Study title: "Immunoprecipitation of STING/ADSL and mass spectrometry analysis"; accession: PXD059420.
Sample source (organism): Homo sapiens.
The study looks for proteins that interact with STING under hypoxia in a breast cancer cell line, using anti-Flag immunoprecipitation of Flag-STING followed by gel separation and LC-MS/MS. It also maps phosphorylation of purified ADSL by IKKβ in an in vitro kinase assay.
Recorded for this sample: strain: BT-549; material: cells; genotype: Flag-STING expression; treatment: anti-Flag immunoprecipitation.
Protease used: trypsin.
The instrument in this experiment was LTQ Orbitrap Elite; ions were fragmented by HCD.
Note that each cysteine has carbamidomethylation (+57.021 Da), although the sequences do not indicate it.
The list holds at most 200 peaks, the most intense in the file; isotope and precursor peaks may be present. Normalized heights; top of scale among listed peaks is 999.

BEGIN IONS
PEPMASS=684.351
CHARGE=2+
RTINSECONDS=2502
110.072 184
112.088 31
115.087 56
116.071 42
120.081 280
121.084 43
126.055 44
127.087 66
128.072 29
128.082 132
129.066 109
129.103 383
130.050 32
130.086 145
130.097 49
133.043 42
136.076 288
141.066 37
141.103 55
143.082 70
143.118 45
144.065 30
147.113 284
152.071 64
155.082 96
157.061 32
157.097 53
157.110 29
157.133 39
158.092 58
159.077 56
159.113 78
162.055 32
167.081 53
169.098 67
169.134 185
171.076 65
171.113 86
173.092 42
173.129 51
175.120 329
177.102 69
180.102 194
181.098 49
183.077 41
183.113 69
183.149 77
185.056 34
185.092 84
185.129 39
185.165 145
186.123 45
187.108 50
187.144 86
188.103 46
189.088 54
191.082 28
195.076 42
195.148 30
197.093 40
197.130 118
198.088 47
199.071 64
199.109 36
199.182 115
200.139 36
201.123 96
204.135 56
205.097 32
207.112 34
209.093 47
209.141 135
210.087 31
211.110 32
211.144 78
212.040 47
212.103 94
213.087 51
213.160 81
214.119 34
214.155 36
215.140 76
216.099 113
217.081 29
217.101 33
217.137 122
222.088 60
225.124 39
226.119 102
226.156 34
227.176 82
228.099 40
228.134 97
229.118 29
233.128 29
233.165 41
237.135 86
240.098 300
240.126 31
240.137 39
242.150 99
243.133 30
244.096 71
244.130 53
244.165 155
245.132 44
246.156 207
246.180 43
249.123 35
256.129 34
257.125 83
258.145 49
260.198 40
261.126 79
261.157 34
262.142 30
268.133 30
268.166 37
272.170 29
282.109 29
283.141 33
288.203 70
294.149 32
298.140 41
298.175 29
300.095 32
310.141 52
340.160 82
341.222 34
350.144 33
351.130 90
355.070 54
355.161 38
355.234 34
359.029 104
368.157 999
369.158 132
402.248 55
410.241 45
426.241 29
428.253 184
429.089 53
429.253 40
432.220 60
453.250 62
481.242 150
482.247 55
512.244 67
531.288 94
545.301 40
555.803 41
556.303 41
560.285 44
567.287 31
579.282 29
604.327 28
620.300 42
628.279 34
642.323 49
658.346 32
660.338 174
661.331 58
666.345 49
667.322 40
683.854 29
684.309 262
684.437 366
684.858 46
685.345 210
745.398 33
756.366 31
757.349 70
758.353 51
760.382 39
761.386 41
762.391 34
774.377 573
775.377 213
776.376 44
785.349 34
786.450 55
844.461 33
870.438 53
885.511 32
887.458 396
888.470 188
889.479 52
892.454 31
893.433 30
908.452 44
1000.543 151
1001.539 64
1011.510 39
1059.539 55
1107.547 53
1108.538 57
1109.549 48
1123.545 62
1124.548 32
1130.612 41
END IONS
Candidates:
- [Gln->pyro-Glu]-QQQLLNEENLR, probability 0.99
Calculated monoisotopic mass: 1366.6841 Da
Cleavages seen: 9 of 10
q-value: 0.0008
Measured neutral mass: 1366.687 Da
Order taken from the database: Q1-Q2
Fragment annotation:
b3: 368.157
y6: 774.377
y7: 887.458
y1: 175.120
b2: 240.098
y6 isotope: 775.377
y5: 660.338
y8: 1000.543
b4: 481.242
b3 isotope: 369.158
a2: 212.103
y4: 531.288
b3-NH3: 351.130
a3: 340.160
y6-NH3: 757.349
y2: 288.203
y8 isotope: 1001.539
a4: 453.250
b2-H2O: 222.088
y1-NH3: 158.092
y3: 402.248
b4 isotope: 482.247
y7-NH3: 870.438
y6-NH3 isotope: 758.353
y5-H2O: 642.323
y6 2nd isotope: 776.376
y9-H2O(2+) isotope: 556.303
y9-H2O(2+): 555.803
QLL internal: 355.234
LLN internal: 341.222
b3-H2O: 350.144
y6-H2O: 756.366
imm(R-NH3): 112.088
y1-H2O: 157.110